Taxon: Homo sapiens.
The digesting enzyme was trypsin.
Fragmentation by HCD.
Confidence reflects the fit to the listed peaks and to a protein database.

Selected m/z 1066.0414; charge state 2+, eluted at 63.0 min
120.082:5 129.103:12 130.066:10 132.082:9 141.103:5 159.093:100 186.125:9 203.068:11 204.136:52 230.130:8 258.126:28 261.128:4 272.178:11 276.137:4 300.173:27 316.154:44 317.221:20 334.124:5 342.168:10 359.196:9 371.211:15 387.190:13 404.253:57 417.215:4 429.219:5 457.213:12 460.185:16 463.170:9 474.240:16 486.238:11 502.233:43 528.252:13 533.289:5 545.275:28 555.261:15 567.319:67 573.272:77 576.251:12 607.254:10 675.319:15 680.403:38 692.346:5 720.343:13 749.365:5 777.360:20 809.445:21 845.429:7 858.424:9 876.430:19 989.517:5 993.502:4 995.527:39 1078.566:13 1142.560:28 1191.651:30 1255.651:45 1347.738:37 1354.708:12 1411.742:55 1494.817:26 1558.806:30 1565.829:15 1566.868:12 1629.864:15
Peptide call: SDIWAFGVLM(+15.99)WEIYSLGK [0.99]
Modified residues: oxidation on M10
Chemical formula: C102H147N21O27S
Explained intensity: 86%
Bonds covered: 15 of 17
From protein: Tyrosine-protein kinase BTK (BTK, Q06187)
Neutral mass: 2130.068 Da
Order not shown by the fragments: S1-D2, G17-K18
Matched peaks: 120.08: imm F, 129.10: y1-H2O, 159.09: imm W, 186.13: y2-H2O, 203.07: b2, 204.14: y2, 230.13: int. WA-CO, 258.13: int. WA, 261.13: int. LM(+15.99), 272.18: int. IW-CO, 276.14: int. AFG, 300.17: int. IW, 316.15: b3, 317.22: y3, 334.12: int. M(+15.99)W, 371.21: int. IWA, 404.25: y4, 429.22: int. WEI, 463.17: int. M(+15.99)WE, 474.24: a4, 486.24: int. DIWA, 502.23: b4, 545.28: a5, 555.26: b5-H2O, 567.32: y5, 573.27: b5, 576.25: int. LM(+15.99)WE, 680.40: y6, 692.35: a6, 720.34: b6, 749.37: a7, 777.36: b7, 809.45: y7, 858.42: b8-H2O, 876.43: b8, 989.52: b9, 995.53: y8, 1078.57: y9-CH4SO, 1142.56: y9, 1191.65: y10-CH4SO, 1255.65: y10, 1347.74: y12-CH4SO, 1354.71: y11, 1411.74: y12, 1494.82: y13-CH4SO, 1558.81: y13